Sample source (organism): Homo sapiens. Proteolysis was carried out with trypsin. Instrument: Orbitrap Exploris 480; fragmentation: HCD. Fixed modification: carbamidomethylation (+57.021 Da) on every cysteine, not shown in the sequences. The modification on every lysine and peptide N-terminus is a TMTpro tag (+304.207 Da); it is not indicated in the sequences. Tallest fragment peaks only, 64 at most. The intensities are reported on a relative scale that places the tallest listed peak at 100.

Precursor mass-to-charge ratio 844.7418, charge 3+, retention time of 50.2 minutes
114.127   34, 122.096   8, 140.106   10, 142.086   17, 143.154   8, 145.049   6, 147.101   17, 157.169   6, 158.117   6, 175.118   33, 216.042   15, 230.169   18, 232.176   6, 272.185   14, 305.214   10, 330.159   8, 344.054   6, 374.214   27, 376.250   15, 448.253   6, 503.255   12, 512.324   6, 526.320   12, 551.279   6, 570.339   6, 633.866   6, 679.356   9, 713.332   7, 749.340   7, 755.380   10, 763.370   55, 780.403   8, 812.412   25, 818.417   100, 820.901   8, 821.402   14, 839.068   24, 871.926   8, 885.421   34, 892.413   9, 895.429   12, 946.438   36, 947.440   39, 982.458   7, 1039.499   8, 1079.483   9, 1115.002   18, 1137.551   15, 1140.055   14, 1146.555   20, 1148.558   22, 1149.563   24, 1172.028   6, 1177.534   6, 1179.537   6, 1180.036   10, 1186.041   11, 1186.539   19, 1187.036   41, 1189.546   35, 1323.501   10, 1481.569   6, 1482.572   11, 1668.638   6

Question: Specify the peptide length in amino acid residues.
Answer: It contains 17 residues.

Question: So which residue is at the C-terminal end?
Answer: Arginine, R.

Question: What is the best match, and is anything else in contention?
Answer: AGKGESAGY(ph)MEPYEAQR 99%

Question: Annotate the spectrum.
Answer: y1 at 175.118, y3 at 374.214, y4 at 503.255, y6 at 763.370, y7 at 892.413, y10 at 1323.501, y12 at 1481.569, b1 at 376.250, b5++ at 526.320, b8++ at 633.866, b9++ at 755.380, b10++ at 820.901, b11++ at 885.421, b16++ at 1179.537, precursor-NH3+++ at 839.068, Y(ph) immonium at 216.042, tag ion at 305.214, b10++ M+1 at 821.402, b16++ M+1 at 1180.036, y12 M+1 at 1482.572

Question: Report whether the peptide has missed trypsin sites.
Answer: Uncut after K3; total 1.

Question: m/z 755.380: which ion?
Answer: For m/z 755.380, the assignment is b9++: the first 9 residues (AGKGESAGY), charge 2+.

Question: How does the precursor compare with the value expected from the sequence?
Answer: The theoretical value, m/z 844.7410, yields a relative error of +0.9 ppm.